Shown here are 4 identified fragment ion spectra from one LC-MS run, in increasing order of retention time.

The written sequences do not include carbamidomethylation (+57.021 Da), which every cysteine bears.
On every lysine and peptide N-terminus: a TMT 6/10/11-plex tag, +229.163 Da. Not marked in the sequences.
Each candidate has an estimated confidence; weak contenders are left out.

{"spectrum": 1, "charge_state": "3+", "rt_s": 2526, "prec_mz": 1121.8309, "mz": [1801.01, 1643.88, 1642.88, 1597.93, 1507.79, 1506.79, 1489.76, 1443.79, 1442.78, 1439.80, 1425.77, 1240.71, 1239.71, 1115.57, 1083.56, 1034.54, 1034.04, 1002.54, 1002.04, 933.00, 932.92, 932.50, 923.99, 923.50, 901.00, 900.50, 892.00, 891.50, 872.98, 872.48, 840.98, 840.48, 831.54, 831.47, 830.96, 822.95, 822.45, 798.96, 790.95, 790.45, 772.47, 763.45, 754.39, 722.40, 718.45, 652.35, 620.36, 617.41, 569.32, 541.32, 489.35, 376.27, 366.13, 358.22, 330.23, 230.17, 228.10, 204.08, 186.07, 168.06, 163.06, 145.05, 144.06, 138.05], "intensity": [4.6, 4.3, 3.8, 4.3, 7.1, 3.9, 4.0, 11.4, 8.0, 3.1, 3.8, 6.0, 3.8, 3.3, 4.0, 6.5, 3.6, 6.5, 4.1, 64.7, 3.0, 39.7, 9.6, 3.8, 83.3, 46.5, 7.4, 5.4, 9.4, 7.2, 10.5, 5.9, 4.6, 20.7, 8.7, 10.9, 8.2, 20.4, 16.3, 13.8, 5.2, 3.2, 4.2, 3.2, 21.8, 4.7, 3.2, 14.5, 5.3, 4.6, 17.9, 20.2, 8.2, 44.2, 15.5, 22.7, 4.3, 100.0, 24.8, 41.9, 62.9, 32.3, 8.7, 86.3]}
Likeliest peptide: QPNM(ox)NLTQLK plus an N-glycan near 1703 Da; its composition is open
Confidence: 90%
Matched peaks:
138.05  ox HexNAc fragment
144.06  ox HexNAc fragment
168.06  ox HexNAc-2H2O
186.07  ox HexNAc-H2O
204.08  ox HexNAc
230.17  tag ion
330.23  a1
358.22  b1
366.13  ox HexHexNAc
376.27  y1
489.35  y2
541.32  a3
569.32  b3
617.41  y3
620.36  y9-CH4SO 2+
652.35  y9 2+
718.45  y4
830.96  Y0 2+
831.54  y5
932.50  Y1 2+
933.00  Y1 2+ isotope
1034.04  Y2 2+
1034.54  Y2 2+ isotope
1239.71  y9-CH4SO

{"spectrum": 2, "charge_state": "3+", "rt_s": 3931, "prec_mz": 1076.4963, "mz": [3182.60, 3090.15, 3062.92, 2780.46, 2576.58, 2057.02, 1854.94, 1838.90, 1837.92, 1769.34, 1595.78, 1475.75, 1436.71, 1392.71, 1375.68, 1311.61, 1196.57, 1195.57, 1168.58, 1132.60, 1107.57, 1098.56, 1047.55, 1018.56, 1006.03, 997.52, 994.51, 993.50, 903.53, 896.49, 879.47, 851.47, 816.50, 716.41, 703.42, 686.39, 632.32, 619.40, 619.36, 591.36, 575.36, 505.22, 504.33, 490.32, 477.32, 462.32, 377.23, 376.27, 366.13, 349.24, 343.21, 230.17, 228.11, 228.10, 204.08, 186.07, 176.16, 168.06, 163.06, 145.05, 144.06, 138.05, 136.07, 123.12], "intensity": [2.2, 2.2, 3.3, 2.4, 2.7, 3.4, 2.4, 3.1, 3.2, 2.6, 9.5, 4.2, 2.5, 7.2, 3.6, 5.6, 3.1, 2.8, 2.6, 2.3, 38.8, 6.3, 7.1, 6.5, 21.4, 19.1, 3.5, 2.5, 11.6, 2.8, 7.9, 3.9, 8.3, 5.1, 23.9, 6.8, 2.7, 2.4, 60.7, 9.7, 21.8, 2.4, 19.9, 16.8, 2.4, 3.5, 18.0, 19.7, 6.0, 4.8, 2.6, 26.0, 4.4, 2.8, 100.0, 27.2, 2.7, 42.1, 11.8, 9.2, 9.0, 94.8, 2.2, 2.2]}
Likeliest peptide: FLEPYNDSIQAQK carrying about 1216 Da of N-glycan of unsettled composition
Confidence: 90%
Matched peaks:
136.07  imm Y
138.05  ox HexNAc fragment
144.06  ox HexNAc fragment
168.06  ox HexNAc-2H2O
186.07  ox HexNAc-H2O
204.08  ox HexNAc
230.17  tag ion
349.24  a1
366.13  ox HexHexNAc
376.27  y1
377.23  b1
462.32  a2
490.32  b2
504.33  y2
575.36  y3
591.36  a3
619.36  b3
686.39  y4-NH3
703.42  y4
716.41  b4
816.50  y5
851.47  a5
879.47  b5
903.53  y6
1006.03  Y0 2+
1018.56  y7
1107.57  Y1 2+
1132.60  y8
1195.57  b8
1196.57  b8 isotope
1375.68  y10-NH3
1392.71  y10
1436.71  b10

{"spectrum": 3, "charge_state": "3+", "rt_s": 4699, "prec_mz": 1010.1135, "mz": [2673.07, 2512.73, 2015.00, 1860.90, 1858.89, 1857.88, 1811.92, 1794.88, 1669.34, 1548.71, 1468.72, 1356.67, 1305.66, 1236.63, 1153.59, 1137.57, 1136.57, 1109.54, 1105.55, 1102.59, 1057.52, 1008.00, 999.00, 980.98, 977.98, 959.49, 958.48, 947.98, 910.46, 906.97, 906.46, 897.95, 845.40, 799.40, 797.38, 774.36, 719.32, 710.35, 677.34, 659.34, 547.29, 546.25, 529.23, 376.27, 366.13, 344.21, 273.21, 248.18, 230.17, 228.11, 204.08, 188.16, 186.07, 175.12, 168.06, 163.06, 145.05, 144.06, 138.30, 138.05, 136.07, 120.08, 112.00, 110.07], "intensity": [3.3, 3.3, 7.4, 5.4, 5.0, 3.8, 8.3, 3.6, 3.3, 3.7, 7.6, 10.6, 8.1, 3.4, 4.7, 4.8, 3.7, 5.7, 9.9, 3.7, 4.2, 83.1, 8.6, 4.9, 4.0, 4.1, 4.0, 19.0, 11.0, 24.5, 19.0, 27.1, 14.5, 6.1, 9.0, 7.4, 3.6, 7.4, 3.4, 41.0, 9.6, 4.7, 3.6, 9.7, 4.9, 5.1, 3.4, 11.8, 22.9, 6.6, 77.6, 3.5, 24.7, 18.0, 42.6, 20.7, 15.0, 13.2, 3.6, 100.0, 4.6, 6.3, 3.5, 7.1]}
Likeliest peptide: NYSIFLADINQER with an N-glycan of about 1216 Da, composition not settled
Confidence: 90%
Matched peaks:
120.08  imm F
136.07  imm Y
138.05  ox HexNAc fragment
144.06  ox HexNAc fragment
168.06  ox HexNAc-2H2O
175.12  y1
186.07  ox HexNAc-H2O
204.08  ox HexNAc
230.17  tag ion
344.21  b1
366.13  ox HexHexNAc
529.23  y4-NH3
546.25  y4
659.34  y5
774.36  y6
845.40  y7
906.46  Y0 2+
906.97  Y0 2+ isotope
958.48  y8
959.49  y8 isotope
1008.00  Y1 2+
1105.55  y9
1109.54  Y2 2+
1136.57  b8-NH3
1137.57  b8-NH3 isotope
1153.59  b8
1305.66  y11
1468.72  y12
1811.92  Y0
2015.00  Y1

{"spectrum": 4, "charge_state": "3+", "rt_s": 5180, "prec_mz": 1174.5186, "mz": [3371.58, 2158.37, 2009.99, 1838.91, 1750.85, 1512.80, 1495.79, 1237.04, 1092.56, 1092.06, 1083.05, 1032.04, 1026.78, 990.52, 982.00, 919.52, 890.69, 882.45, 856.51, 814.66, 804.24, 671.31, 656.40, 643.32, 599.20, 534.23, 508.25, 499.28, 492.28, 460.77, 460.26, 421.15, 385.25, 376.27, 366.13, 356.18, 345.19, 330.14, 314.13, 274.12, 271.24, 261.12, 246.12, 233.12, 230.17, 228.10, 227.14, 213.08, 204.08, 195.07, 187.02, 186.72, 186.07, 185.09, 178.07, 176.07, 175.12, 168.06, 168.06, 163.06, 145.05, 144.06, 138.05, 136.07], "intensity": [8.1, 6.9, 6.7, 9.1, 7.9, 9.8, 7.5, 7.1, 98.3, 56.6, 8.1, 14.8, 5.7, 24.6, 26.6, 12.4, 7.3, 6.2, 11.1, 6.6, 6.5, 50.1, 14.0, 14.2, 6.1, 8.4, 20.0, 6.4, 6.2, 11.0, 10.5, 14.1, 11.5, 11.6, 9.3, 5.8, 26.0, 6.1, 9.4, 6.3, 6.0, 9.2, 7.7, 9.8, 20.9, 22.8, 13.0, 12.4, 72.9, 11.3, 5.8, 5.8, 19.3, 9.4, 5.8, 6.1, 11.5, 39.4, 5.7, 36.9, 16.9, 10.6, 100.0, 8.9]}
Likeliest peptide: DYYPINESLASLPLR carrying about 1540 Da of N-glycan of unsettled composition, taking the precursor as the M+1 isotope peak
Confidence: 90%
Matched peaks:
136.07  imm Y
138.05  ox HexNAc fragment
144.06  ox HexNAc fragment
168.06  ox HexNAc-2H2O
175.12  y1
186.07  ox HexNAc-H2O
204.08  ox HexNAc
230.17  tag ion
233.12  YP-CO internal
261.12  YP internal
345.19  b1
366.13  ox HexHexNAc
385.25  y3
508.25  b2
643.32  a3
656.40  y6
671.31  b3
856.51  y8
990.52  Y0 2+
1092.06  Y1 2+
1092.56  Y1 2+ isotope

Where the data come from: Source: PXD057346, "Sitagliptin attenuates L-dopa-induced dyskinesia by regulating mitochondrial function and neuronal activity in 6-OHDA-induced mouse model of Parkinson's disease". The sample was sourced from Mus musculus. Experimental condition: run type: fraction series; material: striatum; mixed conditions: vehicle + L-dopa and sitagliptin + L-dopa; fraction: fraction 01. Enzymatic digestion was performed using trypsin. For these measurements the instrument was Orbitrap Exploris 240 and fragmentation was done by HCD.